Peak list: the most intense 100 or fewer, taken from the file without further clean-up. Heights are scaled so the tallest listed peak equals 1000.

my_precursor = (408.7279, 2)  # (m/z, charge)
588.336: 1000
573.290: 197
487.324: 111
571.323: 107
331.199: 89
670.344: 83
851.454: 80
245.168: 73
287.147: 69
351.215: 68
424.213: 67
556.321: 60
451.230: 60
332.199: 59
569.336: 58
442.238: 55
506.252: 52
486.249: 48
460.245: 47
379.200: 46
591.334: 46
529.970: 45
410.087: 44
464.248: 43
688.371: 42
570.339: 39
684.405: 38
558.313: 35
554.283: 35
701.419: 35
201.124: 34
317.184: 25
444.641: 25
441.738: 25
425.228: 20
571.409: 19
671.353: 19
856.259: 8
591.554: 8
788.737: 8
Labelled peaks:
331.199 y3+
460.245 y4+
588.336 y5+
701.419 y6+
351.215 y6++
573.290 b5+
287.147 b5++
670.344 b6+
442.238 y4-H2O+
684.405 y6-NH3+
201.124 a2+
671.353 b6+ isotope
Best hit: DIKESPK, 99%
Modified residues: none | Theoretical neutral mass: 815.4389 Da | Mass error: +2.9 ppm | Bond coverage: 6 of 6 | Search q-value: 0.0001 | Protein: Dialkylrecorsinol condensing enzyme DarA (darA, A5FKX7) | Organism: Flavobacterium johnsoniae | Measured neutral mass: 815.441 Da | Order not shown by the fragments: none

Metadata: The material is from Flavobacterium johnsoniae. The digest was prepared with trypsin. Analysis was carried out on timsTOF Pro.